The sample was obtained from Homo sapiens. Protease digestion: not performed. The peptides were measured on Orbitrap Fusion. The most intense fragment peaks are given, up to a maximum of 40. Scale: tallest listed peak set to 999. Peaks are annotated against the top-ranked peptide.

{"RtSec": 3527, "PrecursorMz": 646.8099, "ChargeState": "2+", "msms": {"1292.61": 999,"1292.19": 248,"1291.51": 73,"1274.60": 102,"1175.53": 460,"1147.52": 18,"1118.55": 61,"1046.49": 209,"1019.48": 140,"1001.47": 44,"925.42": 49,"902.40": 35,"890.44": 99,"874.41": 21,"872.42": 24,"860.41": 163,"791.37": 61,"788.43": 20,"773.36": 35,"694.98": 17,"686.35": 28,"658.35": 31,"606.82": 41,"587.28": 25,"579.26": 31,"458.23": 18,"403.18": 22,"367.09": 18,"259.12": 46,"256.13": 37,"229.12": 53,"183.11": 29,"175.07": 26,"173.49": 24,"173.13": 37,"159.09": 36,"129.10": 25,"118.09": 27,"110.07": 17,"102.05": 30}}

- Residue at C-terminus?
  V, that is, valine.

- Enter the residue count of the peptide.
  It contains 11 residues.

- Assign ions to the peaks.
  {"118.09": "y1 +V", "791.37": "y6", "890.44": "y7 +V", "1019.48": "y8 +E", "1118.55": "y9 +V", "175.07": "b2 +SS", "403.18": "b4 +VE", "658.35": "b6 +VR", "860.41": "b8 +SD", "1046.49": "b9 +W", "1175.53": "b10 +E", "229.12": "y2-H2O", "773.36": "y6-H2O", "872.42": "y7-H2O", "1001.47": "y8-H2O", "256.13": "b3-H2O", "579.26": "b10-H2O^2", "1292.61": "precursor", "458.23": "int(VRSD)", "102.05": "imm. E", "159.09": "imm. W"}

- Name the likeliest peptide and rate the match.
  1. SSVEVRSDWEV (0.99)

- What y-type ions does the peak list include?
  y1, y6, y7, y8 and y9.